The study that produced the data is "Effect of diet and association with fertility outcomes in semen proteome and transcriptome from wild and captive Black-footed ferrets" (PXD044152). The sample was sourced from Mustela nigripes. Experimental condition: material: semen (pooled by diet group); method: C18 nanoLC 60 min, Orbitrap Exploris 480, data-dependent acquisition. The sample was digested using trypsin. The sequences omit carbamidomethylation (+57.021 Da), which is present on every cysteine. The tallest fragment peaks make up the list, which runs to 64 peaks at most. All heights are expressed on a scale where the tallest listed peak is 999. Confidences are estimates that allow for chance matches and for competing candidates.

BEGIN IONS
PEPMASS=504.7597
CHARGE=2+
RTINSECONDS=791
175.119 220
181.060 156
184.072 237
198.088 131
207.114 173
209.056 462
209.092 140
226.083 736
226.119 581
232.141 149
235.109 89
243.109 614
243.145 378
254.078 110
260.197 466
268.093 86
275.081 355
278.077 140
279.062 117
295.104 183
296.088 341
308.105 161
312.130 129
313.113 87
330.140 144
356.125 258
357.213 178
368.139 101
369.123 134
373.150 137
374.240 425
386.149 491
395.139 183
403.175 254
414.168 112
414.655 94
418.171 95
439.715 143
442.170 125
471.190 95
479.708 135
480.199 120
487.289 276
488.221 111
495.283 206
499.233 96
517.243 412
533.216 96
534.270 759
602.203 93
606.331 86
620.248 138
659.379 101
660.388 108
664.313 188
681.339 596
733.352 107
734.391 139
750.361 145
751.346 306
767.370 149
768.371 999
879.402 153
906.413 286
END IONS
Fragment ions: 175.119 y1 +R; 232.141 y2 +G; 767.370 y7; 330.140 y3-NH3
Call: LQSLGYN(+0.98)GR - 25%
Precursor neutral mass: 1007.505 Da